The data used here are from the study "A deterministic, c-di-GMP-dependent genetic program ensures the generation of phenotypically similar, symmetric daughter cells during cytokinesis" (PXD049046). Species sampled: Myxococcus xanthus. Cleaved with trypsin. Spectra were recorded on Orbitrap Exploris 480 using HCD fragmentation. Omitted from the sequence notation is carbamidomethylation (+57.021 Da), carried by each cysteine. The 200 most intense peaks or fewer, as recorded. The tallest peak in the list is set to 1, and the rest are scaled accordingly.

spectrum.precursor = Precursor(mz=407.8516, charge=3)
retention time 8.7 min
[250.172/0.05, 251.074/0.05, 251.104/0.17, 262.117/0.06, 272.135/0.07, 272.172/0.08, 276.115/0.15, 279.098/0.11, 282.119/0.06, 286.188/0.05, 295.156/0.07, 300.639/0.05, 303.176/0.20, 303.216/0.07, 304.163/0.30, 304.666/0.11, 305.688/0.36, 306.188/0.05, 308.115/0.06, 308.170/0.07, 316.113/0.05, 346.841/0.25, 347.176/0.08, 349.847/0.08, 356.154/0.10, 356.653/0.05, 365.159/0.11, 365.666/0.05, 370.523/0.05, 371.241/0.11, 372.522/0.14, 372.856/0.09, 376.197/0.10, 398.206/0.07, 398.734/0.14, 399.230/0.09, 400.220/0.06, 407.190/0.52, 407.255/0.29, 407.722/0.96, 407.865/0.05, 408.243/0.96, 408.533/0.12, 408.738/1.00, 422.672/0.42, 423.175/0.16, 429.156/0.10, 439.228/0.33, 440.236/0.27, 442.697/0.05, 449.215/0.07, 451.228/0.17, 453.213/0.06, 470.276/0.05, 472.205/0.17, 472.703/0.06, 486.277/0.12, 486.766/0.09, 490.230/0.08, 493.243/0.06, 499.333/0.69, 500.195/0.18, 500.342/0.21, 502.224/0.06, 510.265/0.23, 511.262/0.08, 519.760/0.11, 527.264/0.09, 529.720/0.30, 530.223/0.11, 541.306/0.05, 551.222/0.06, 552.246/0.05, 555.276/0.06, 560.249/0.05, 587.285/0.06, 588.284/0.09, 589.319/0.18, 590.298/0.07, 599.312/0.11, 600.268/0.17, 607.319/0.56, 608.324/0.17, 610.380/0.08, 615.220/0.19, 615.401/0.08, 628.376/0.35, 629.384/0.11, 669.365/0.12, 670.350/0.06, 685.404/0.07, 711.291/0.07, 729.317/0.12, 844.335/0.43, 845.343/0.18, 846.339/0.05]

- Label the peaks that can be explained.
  439.228 -> y3; 510.265 -> y4; 607.319 -> y5; 304.163 -> y5^2+; 282.119 -> b3; 429.156 -> b4; 500.195 -> b5; 615.220 -> b6; 308.115 -> b6^2+; 493.243 -> y4-NH3; 589.319 -> y5-H2O; 590.298 -> y5-NH3; 295.156 -> y5-H2O^2+; 365.159 -> b4-CH4SO; 551.222 -> b6-CH4SO; 304.666 -> y5^2+ isotope; 608.324 -> y5 isotope

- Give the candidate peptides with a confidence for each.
  - GHSM(ox)ADPATYR (90%)

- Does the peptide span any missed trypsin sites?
  Count: 0.